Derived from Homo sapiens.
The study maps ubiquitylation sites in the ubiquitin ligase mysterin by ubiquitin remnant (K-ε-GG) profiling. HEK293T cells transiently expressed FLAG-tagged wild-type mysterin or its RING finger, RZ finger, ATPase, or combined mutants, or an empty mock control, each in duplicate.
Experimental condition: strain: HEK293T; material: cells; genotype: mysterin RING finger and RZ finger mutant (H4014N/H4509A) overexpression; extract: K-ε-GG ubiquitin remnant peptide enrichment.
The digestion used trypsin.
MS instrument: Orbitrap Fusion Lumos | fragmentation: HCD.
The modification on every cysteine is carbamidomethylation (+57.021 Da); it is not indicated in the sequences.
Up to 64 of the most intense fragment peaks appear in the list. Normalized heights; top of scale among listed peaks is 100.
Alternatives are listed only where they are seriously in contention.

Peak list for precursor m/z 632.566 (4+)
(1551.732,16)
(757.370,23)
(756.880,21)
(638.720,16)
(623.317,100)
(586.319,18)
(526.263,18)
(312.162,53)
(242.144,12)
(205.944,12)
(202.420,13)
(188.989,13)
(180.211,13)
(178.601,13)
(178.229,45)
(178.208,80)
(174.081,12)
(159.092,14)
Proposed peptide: NK[GG]LIMWDPDRYGTTVPYTSR (low)
Peak assignments: 526.263 [y4], 623.317 [y5], 312.162 [y5^2+], 756.880 [y13^2+], 159.092 [Imm-W]